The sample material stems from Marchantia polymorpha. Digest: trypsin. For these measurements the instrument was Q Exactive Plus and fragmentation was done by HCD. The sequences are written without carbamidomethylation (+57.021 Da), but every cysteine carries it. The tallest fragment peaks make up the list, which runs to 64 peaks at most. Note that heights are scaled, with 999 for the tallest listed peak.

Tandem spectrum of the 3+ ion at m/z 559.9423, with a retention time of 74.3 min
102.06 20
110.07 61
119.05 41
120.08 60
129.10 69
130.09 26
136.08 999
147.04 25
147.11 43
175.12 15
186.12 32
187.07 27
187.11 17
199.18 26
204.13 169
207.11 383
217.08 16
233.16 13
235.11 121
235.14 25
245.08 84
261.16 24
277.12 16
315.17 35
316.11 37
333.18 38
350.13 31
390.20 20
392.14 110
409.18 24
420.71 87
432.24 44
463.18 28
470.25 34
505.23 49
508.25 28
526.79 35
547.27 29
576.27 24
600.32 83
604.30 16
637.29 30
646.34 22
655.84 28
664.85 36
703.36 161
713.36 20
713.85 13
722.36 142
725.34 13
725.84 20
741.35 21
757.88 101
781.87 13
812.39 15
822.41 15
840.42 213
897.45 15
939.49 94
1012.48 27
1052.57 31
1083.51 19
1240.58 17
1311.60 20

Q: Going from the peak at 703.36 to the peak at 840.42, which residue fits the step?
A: Spacing 137.06 -> histidine (H), residue mass 137.06.

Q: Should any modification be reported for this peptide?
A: No.

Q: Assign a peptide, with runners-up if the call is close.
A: YADEFLVHGVDVEGK (0.99)

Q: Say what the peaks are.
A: 136.08 [Imm-Y] | 207.11 [a2] | 840.42 [y8] | 204.13 [y2] | 703.36 [y7] | 722.36 [y13(2+)] | 235.11 [b2] | 392.14 [int(DEF)] | 757.88 [y14(2+)] | 939.49 [y9] | 420.71 [y8(2+)] | 245.08 [int(DE)] | 600.32 [y11(2+)] | 129.10 [y1-18] | 110.07 [Imm-H] | 120.08 [Imm-F] | 505.23 [int(DEFL)] | 432.24 [y4] | 147.11 [y1] | 333.18 [y3] | 316.11 [int(ADE)] | 664.85 [y12(2+)] | 526.79 [y10(2+)] | 315.17 [y3-18] | 470.25 [y9(2+)] | 186.12 [y2-18] | 350.13 [b3] | 1052.57 [y10] | 547.27 [y5] | 655.84 [y12-18(2+)] | 463.18 [int(ADEF)] | 187.07 [int(AD)] | 130.09 [y1-17] | 261.16 [int(FL)] | 409.18 [int(HGVD)] | 646.34 [y6] | 713.36 [y13-18(2+)] | 102.06 [Imm-E] | 390.20 [int(EFL)] | 187.11 [y2-17] | 277.12 [int(EF)] | 217.08 [int(DE-28)] | 822.41 [y8-18] | 713.85 [y13-17(2+)] | 233.16 [int(FL-28)]